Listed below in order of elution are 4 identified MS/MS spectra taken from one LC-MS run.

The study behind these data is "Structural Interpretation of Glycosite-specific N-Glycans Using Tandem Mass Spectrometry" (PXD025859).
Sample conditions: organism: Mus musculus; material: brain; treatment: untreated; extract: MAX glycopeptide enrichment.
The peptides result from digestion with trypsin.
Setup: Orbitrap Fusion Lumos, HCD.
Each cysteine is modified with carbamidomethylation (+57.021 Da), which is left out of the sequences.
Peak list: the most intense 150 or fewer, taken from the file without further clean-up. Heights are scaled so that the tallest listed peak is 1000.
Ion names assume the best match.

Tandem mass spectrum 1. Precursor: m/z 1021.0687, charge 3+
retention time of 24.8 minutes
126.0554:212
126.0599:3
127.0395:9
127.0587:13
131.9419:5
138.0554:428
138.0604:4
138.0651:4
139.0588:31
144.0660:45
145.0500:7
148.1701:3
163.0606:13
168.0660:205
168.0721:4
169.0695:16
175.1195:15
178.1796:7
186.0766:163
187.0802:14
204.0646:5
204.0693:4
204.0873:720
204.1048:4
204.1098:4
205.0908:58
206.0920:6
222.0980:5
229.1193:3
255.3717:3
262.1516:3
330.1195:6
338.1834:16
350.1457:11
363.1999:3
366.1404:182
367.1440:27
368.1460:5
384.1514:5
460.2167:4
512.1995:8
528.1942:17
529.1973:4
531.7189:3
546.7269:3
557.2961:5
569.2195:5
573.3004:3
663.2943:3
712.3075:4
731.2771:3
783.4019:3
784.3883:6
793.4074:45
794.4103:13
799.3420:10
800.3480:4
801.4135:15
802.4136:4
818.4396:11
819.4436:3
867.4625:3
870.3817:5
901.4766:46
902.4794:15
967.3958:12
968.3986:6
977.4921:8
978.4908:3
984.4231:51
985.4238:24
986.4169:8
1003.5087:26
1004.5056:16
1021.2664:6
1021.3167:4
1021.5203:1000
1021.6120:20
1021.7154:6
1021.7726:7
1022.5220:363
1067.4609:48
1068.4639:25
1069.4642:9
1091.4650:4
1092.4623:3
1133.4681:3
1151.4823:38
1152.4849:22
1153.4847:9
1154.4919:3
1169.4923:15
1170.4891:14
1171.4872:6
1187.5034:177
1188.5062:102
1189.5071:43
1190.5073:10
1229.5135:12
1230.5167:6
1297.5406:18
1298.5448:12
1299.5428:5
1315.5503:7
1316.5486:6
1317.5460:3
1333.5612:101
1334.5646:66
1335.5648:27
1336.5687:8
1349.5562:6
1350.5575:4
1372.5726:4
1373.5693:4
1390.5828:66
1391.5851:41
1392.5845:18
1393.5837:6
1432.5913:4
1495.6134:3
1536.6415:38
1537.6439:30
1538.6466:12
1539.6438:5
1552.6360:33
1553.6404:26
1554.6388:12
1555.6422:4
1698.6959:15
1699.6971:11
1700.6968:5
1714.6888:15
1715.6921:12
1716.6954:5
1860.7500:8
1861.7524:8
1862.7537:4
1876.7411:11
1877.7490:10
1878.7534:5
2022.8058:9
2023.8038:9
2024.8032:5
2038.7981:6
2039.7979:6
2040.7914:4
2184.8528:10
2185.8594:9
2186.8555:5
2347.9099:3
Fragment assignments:
* 204.0873 = ox HexNAc
* 138.0554 = ox HexNAc fragment
* 168.0660 = ox HexNAc-2H2O
* 366.1404 = ox HexHexNAc
* 1187.5034 = Y1
* 186.0766 = ox HexNAc-H2O
* 1188.5062 = Y1 isotope
* 1333.5612 = Y1+Fuc
* 1390.5828 = Y2
* 1334.5646 = Y1+Fuc isotope
* 205.0908 = ox HexNAc isotope
* 984.4231 = Y0
* 144.0660 = ox HexNAc fragment
* 1189.5071 = Y1 2nd isotope
* 1391.5851 = Y2 isotope
* 1536.6415 = Y2+Fuc
* 1552.6360 = Y3
* 139.0588 = ox HexNAc fragment isotope
* 1537.6439 = Y2+Fuc isotope
* 1335.5648 = Y1+Fuc 2nd isotope
* 367.1440 = ox HexHexNAc isotope
* 1553.6404 = Y3 isotope
* 985.4238 = Y0 isotope
* 1392.5845 = Y2 2nd isotope
* 528.1942 = ox Hex2HexNAc
* 169.0695 = ox HexNAc-2H2O isotope
* 338.1834 = y(2)
* 175.1195 = y(1)
* 1714.6888 = Y4
* 187.0802 = ox HexNAc-H2O isotope
* 1538.6466 = Y2+Fuc 2nd isotope
* 1554.6388 = Y3 2nd isotope
* 1715.6921 = Y4 isotope
* 1876.7411 = Y5
* 1190.5073 = Y1 3rd isotope
* 799.3420 = y(6)
* 1877.7490 = Y5 isotope
* 1336.5687 = Y1+Fuc 3rd isotope
* 512.1995 = ox HexHexNAcFuc
* 1393.5837 = Y2 3rd isotope
* 206.0920 = ox HexNAc 2nd isotope
* 1878.7534 = Y5 2nd isotope
* 1539.6438 = Y2+Fuc 3rd isotope
* 1716.6954 = Y4 2nd isotope
* 368.1460 = ox HexHexNAc 2nd isotope
* 529.1973 = ox Hex2HexNAc isotope
* 800.3480 = y(6) isotope
* 1555.6422 = Y3 3rd isotope
Assignment: NASNMEYR with an N-glycan of about 2077 Da, composition not settled
ID confidence: probable, 90%
Competing matches: none

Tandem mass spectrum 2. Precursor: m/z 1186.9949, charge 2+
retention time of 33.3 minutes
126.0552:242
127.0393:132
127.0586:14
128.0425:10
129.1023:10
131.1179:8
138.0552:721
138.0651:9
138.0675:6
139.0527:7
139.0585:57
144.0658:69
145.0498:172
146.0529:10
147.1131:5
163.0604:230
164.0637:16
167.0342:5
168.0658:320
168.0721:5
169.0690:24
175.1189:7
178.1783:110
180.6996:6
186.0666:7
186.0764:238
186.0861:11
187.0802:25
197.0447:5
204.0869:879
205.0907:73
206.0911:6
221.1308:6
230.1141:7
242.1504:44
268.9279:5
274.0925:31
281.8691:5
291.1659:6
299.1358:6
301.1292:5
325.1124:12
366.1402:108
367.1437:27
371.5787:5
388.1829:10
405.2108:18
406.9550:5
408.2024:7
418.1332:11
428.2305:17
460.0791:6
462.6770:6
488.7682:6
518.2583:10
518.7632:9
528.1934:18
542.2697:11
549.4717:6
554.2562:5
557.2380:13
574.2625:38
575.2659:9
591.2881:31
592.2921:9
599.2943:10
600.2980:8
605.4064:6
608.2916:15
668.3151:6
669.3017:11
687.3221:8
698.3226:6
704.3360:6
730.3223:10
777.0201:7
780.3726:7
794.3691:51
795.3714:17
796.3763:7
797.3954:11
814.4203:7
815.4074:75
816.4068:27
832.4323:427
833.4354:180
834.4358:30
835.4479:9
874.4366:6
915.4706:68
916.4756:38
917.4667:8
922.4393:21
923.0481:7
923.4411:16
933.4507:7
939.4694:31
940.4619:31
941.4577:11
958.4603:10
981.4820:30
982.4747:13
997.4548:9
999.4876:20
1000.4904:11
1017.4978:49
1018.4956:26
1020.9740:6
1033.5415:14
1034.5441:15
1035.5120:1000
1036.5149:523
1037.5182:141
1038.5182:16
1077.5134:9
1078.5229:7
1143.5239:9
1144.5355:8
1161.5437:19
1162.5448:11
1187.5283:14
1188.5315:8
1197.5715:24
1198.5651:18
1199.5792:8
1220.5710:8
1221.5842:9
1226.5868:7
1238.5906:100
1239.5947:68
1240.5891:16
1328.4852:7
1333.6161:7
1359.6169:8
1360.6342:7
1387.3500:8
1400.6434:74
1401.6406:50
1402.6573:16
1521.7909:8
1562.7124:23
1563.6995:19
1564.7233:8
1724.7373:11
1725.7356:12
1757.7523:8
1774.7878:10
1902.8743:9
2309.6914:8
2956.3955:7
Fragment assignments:
* 1035.5120 = Y1
* 204.0869 = ox HexNAc
* 138.0552 = ox HexNAc fragment
* 1036.5149 = Y1 isotope
* 832.4323 = Y0
* 168.0658 = ox HexNAc-2H2O
* 186.0764 = ox HexNAc-H2O
* 833.4354 = Y0 isotope
* 1037.5182 = Y1 2nd isotope
* 366.1402 = ox HexHexNAc
* 1238.5906 = Y2
* 1400.6434 = Y3
* 205.0907 = ox HexNAc isotope
* 144.0658 = ox HexNAc fragment
* 1239.5947 = Y2 isotope
* 1401.6406 = Y3 isotope
* 242.1504 = b(2)
* 574.2625 = y(5)-NH3
* 591.2881 = y(5)
* 834.4358 = Y0 2nd isotope
* 367.1437 = ox HexHexNAc isotope
* 187.0802 = ox HexNAc-H2O isotope
* 169.0690 = ox HexNAc-2H2O isotope
* 1562.7124 = Y4
* 405.2108 = y(4)
* 528.1934 = ox Hex2HexNAc
* 428.2305 = b(3)
* 1038.5182 = Y1 3rd isotope
* 1240.5891 = Y2 2nd isotope
* 1725.7356 = Y5 isotope
* 669.3017 = b(6)-NH3
* 542.2697 = b(4)
* 1724.7373 = Y5
* 599.2943 = b(5)
* 388.1829 = y(4)-NH3
* 129.1023 = y(1)-H2O
* 592.2921 = y(5) isotope
* 575.2659 = y(5)-NH3 isotope
* 301.1292 = int(WN)
Assignment: LQWNGSK carrying about 1541 Da of N-glycan of unsettled composition
ID confidence: probable, 90%
Competing matches: none

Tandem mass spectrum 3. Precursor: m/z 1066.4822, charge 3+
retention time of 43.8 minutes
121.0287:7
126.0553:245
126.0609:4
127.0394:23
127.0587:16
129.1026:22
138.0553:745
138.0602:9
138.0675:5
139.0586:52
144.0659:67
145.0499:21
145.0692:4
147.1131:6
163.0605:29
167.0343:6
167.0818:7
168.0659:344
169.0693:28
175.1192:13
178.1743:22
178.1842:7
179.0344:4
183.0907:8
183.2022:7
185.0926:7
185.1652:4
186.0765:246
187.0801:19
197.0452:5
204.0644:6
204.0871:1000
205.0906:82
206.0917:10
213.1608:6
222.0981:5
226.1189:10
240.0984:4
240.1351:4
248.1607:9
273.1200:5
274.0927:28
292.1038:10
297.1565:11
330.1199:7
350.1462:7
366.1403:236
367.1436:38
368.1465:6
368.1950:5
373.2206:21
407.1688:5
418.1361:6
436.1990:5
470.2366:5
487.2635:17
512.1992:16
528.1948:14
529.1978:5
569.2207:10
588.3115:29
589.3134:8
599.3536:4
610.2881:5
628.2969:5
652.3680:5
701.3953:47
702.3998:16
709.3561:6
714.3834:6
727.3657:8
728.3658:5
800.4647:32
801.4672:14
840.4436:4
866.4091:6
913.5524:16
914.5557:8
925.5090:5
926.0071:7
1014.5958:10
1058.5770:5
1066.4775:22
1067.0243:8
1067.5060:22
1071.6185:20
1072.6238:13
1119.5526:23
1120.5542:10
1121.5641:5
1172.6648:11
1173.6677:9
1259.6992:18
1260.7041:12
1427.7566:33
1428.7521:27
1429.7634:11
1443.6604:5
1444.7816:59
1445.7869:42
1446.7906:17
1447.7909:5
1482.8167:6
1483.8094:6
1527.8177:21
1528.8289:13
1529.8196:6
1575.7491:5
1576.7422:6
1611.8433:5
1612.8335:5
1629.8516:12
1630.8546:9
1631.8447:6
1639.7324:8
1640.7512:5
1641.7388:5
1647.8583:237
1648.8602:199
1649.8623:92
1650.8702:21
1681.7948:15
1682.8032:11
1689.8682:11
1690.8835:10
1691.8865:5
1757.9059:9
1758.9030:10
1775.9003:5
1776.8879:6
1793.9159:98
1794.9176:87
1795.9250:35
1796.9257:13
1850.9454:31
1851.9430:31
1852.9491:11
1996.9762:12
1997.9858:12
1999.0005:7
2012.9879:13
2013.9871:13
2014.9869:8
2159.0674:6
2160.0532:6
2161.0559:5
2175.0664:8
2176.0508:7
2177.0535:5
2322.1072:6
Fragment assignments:
* 204.0871 = ox HexNAc
* 138.0553 = ox HexNAc fragment
* 168.0659 = ox HexNAc-2H2O
* 186.0765 = ox HexNAc-H2O
* 1647.8583 = Y1
* 366.1403 = ox HexHexNAc
* 1648.8602 = Y1 isotope
* 1793.9159 = Y1+Fuc
* 1649.8623 = Y1 2nd isotope
* 1794.9176 = Y1+Fuc isotope
* 205.0906 = ox HexNAc isotope
* 144.0659 = ox HexNAc fragment
* 1444.7816 = Y0
* 139.0586 = ox HexNAc fragment isotope
* 701.3953 = y(6)
* 1445.7869 = Y0 isotope
* 367.1436 = ox HexHexNAc isotope
* 1795.9250 = Y1+Fuc 2nd isotope
* 800.4647 = y(7)
* 1850.9454 = Y2
* 1851.9430 = Y2 isotope
* 588.3115 = y(5)
* 169.0693 = ox HexNAc-2H2O isotope
* 1066.4775 = parent 3+
* 373.2206 = y(3)
* 1650.8702 = Y1 3rd isotope
* 1071.6185 = y(10)
* 187.0801 = ox HexNAc-H2O isotope
* 1259.6992 = y(12)
* 1446.7906 = Y0 2nd isotope
* 487.2635 = y(4)
* 702.3998 = y(6) isotope
* 512.1992 = ox HexHexNAcFuc
* 913.5524 = y(8)
* 801.4672 = y(7) isotope
* 528.1948 = ox Hex2HexNAc
* 2013.9871 = Y3 isotope
* 2012.9879 = Y3
* 1072.6238 = y(10) isotope
* 175.1192 = y(1)
* 1796.9257 = Y1+Fuc 3rd isotope
* 1260.7041 = y(12) isotope
* 1172.6648 = y(11)
* 1852.9491 = Y2 2nd isotope
* 206.0917 = ox HexNAc 2nd isotope
* 1173.6677 = y(11) isotope
* 914.5557 = y(8) isotope
* 2014.9869 = Y3 2nd isotope
* 589.3134 = y(5) isotope
* 368.1465 = ox HexHexNAc 2nd isotope
* 213.1608 = int(LV)
* 529.1978 = ox Hex2HexNAc isotope
* 1447.7909 = Y0 3rd isotope
* 145.0692 = ox HexNAc fragment isotope
* 185.1652 = int(LV-CO)
Assignment: ANSTGTLVITNPTR, glycosylated (about 1753 Da of glycan, composition uncertain)
ID confidence: probable, 90%
Competing matches: none

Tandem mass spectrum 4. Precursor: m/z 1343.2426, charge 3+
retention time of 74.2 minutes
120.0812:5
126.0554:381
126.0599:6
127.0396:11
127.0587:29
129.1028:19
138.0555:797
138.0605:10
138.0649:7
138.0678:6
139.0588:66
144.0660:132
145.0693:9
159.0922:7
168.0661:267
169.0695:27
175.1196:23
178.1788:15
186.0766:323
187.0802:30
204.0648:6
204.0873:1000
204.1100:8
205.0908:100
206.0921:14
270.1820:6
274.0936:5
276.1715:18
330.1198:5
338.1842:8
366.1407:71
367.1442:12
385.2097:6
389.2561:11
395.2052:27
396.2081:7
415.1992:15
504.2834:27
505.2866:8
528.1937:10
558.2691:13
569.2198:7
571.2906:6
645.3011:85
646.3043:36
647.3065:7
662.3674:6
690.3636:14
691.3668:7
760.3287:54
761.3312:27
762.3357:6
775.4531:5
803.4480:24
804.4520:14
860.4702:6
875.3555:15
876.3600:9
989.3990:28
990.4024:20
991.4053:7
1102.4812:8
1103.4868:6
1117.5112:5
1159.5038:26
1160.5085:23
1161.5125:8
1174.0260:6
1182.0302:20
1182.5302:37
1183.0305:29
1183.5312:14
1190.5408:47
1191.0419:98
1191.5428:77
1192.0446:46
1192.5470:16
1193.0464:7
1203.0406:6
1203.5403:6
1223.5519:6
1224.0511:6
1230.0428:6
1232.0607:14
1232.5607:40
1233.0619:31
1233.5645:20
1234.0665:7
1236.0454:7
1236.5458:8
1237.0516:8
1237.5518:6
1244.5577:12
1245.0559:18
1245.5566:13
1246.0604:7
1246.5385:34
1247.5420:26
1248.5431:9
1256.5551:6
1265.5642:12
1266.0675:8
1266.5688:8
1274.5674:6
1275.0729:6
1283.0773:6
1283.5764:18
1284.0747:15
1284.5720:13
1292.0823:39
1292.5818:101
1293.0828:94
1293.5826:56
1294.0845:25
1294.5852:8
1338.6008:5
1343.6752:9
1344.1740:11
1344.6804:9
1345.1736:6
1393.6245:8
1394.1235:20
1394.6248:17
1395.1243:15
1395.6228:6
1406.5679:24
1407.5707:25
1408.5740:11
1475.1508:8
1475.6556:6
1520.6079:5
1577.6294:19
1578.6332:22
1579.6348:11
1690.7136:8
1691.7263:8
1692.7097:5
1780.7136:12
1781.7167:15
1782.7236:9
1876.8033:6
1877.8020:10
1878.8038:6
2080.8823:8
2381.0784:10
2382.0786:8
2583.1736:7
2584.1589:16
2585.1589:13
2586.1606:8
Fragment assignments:
* 204.0873 = ox HexNAc
* 138.0555 = ox HexNAc fragment
* 186.0766 = ox HexNAc-H2O
* 168.0661 = ox HexNAc-2H2O
* 144.0660 = ox HexNAc fragment
* 1292.5818 = Y1 2+ isotope
* 205.0908 = ox HexNAc isotope
* 1191.0419 = Y0 2+ isotope
* 1293.0828 = Y1 2+ 2nd isotope
* 645.3011 = y(5)
* 1191.5428 = Y0 2+ 2nd isotope
* 366.1407 = ox HexHexNAc
* 1293.5826 = Y1 2+ 3rd isotope
* 760.3287 = y(6)
* 1190.5408 = Y0 2+
* 1192.0446 = Y0 2+ 3rd isotope
* 1292.0823 = Y1 2+
* 646.3043 = y(5) isotope
* 1246.5385 = y(11)
* 187.0802 = ox HexNAc-H2O isotope
* 989.3990 = y(8)
* 504.2834 = b(4)
* 761.3312 = y(6) isotope
* 169.0695 = ox HexNAc-2H2O isotope
* 395.2052 = y(3)
* 1159.5038 = y(10)
* 1247.5420 = y(11) isotope
* 1407.5707 = y(12) isotope
* 803.4480 = b(6)
* 1406.5679 = y(12)
* 175.1196 = y(1)
* 1160.5085 = y(10) isotope
* 1578.6332 = y(14) isotope
* 990.4024 = y(8) isotope
* 1577.6294 = y(14)
* 276.1715 = b(2)
* 875.3555 = y(7)
* 415.1992 = int(LDW)
* 804.4520 = b(6) isotope
* 690.3636 = b(5)
* 206.0921 = ox HexNAc 2nd isotope
* 558.2691 = y(4)
* 367.1442 = ox HexHexNAc isotope
* 1579.6348 = y(14) 2nd isotope
* 389.2561 = b(3)
* 1408.5740 = y(12) 2nd isotope
* 1248.5431 = y(11) 2nd isotope
* 145.0693 = ox HexNAc fragment isotope
* 876.3600 = y(7) isotope
* 505.2866 = b(4) isotope
* 1161.5125 = y(10) 2nd isotope
* 691.3668 = b(5) isotope
* 647.3065 = y(5) 2nd isotope
* 396.2081 = y(3) isotope
* 991.4053 = y(8) 2nd isotope
* 762.3357 = y(6) 2nd isotope
* 662.3674 = a(5)
* 775.4531 = a(6)
Assignment: FKLDWLGNCSGLNDDSYGYR carrying about 1648 Da of N-glycan of unsettled composition
ID confidence: probable, 90%
Competing matches: none